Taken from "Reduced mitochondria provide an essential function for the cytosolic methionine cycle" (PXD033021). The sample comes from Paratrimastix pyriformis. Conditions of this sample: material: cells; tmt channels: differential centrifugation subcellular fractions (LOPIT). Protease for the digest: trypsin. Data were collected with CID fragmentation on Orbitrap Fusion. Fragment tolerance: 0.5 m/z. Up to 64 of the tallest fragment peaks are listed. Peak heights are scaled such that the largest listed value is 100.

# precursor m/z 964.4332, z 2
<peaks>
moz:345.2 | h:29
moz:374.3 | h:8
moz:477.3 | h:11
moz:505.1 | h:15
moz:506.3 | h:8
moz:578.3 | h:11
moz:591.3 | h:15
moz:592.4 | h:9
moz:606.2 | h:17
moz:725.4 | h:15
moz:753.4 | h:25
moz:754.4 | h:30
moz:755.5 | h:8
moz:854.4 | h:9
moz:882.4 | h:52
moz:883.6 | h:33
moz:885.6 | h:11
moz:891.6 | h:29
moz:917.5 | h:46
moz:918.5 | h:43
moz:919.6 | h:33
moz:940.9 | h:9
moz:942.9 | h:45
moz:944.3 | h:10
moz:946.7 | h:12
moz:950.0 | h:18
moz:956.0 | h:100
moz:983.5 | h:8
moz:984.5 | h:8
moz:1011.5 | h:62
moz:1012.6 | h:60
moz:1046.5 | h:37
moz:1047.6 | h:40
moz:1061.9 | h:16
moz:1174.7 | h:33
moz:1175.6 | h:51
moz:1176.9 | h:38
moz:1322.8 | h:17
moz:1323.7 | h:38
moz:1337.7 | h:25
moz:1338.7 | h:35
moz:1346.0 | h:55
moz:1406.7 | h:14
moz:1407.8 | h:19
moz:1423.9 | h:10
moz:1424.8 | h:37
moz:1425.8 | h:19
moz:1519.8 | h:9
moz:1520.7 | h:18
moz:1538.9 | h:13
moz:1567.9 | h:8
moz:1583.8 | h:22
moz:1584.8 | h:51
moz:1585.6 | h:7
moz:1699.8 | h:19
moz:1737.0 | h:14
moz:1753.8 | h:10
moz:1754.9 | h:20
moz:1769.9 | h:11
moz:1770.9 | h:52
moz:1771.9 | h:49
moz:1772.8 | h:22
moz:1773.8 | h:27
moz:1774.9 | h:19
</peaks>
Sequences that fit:
1. [TMT6plex]-DC[Carbamidomethyl]TFEEYYSLSER (confidence 99%)
Modified residues: a TMT 6/10/11-plex tag on the N-terminus and carbamidomethylation on C2; Calculated mass: 1926.8508 Da; Precursor error: +0.5 ppm; Share of listed intensity explained: 36%; Backbone bonds with an ion: 8 of 12; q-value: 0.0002; Protein: Autophagy-related protein 18 (PAPYR_7472, A0ABQ8UK71); Location: 354-366; Precursor neutral mass: 1926.852 Da
Marked peaks:
591.3 → y5
754.4 → y6
917.5 → y7
1046.5 → y8
1175.6 → y9
1322.8 → y10
1583.8 → y12
345.2 → b1
606.2 → b3
753.4 → b4
882.4 → b5
1011.5 → b6
1174.7 → b7
1337.7 → b8
1753.8 → b12
374.3 → y3-NH3
1519.8 → b10-H2O
477.3 → a2
578.3 → a3
725.4 → a4
854.4 → a5
983.5 → a6
1406.7 → b9-H2O or y11-NH3
755.5 → y6 M+1
883.6 → b5 M+1